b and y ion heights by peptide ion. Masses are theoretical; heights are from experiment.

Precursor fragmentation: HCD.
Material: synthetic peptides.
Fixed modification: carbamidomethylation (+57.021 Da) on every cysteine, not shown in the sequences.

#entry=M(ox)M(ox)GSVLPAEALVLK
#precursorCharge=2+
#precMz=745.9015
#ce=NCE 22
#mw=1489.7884
M/Z	Int.	Annotation
147.113	0.03	y1
260.197	0.08	y2
295.078	0.32	b2
352.100	0.07	b3
359.265	0.05	y3
420.763	0.01	y8 2+
439.132	0.17	b4
472.349	0.03	y4
538.200	0.21	b5
543.386	0.04	y5
651.284	0.40	b6
672.429	0.03	y6
743.466	0.02	y7
819.374	0.01	b8
840.519	1.00	y8
948.417	0.02	b9
953.603	0.48	y9
1019.454	0.03	b10
1052.671	0.18	y10
1132.538	0.03	b11
1139.703	0.09	y11
1196.725	0.35	y12
1231.606	0.05	b12
1343.760	0.02	y13
1344.690	0.02	b13
END

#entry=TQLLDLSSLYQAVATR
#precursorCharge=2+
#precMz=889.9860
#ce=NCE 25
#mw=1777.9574
M/Z	Int.	Annotation
175.119	0.06	y1
230.114	0.73	b2
276.167	0.12	y2
343.198	0.73	b3
347.204	0.55	y3
446.272	0.19	y4
456.282	0.22	b4
517.309	0.22	y5
571.309	0.33	b5
645.368	0.24	y6
684.393	0.21	b6
771.425	0.15	b7
775.433	0.07	y14 2+
808.431	0.66	y7
839.462	0.01	y15 2+
858.457	0.07	b8
921.515	0.29	y8
971.541	0.08	b9
1008.547	0.62	y9
1095.579	1.00	y10
1134.604	0.05	b10
1208.663	0.36	y11
1262.663	0.05	b11
1323.690	0.66	y12
1333.700	0.07	b12
1432.768	0.05	b13
1436.774	0.31	y13
1549.858	0.19	y14
END

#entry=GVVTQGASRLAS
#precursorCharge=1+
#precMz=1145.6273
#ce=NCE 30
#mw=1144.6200
M/Z	Int.	Annotation
256.166	0.25	b3
357.213	0.23	b4
446.272	0.18	y4
613.330	0.21	b7
661.363	0.26	y7
856.464	0.89	b9
969.548	0.35	b10
1040.585	1.00	b11
END

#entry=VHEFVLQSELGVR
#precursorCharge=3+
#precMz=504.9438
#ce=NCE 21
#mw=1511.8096
M/Z	Int.	Annotation
175.119	0.18	y1
222.650	0.05	y4 2+
237.135	0.06	b2
274.187	0.05	y2
287.171	0.02	y5 2+
306.661	0.03	b5 2+
330.687	0.14	y6 2+
331.209	0.47	y3
363.203	0.20	b6 2+
366.177	0.02	b3
394.717	0.14	y7 2+
427.232	0.19	b7 2+
444.293	0.51	y4
451.259	0.07	y8 2+
470.748	0.10	b8 2+
513.246	0.10	b4
535.269	0.09	b9 2+
573.336	0.24	y5
574.327	0.04	y10 2+
591.811	0.04	b10 2+
612.314	0.88	b5
660.367	1.00	y6
725.398	0.48	b6
788.426	0.24	y7
853.457	0.15	b7
901.510	0.02	y8
940.489	0.03	b8
1069.531	0.08	b9
END

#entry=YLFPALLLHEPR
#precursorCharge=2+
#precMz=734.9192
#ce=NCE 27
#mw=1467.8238
M/Z	Int.	Annotation
175.119	0.02	y1
272.172	0.25	y2
277.155	0.58	b2
401.214	0.06	y3
424.223	0.08	b3
439.266	0.03	y7 2+
474.785	0.03	y8 2+
521.276	0.01	b4
523.311	1.00	y9 2+
538.273	0.15	y4
592.313	0.02	b5
596.846	0.75	y10 2+
651.357	0.15	y5
653.388	0.03	y11 2+
705.397	0.04	b6
764.441	0.14	y6
818.481	0.03	b7
877.525	0.08	y7
931.565	0.02	b8
948.562	0.08	y8
1045.615	0.81	y9
1068.624	0.02	b9
1192.684	0.16	y10
1197.667	0.07	b10
END